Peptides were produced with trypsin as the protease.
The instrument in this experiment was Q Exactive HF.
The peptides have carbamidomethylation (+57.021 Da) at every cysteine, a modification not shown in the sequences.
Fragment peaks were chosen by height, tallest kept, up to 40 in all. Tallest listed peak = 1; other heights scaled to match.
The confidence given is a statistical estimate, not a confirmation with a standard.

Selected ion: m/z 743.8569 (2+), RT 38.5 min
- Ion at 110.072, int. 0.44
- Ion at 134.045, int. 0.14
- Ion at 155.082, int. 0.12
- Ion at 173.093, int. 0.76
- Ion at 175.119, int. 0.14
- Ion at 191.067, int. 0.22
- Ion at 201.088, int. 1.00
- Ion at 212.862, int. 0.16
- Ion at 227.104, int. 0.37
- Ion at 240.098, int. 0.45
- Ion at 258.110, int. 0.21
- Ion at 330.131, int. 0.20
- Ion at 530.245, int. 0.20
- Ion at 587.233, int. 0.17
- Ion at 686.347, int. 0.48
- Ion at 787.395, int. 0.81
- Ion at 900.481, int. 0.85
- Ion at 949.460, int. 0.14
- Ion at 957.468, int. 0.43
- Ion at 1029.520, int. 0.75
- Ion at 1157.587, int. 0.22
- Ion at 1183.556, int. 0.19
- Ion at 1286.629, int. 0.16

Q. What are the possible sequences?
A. AEEQELTRPEIGD
Conf.: 99%
Alternative assignments: nothing close

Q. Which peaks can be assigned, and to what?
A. y1 at 134.045, y2 at 191.067, y5 at 530.245, y6 at 686.347, y7 at 787.395, y8 at 900.481, y9 at 1029.520, y10 at 1157.587, y11 at 1286.629, b2 at 201.088, b3 at 330.131, b5 at 587.233, b8 at 957.468, b10 at 1183.556, a2 at 173.093, internal PE at 227.104, internal EQ-H2O at 240.098, internal EQ at 258.110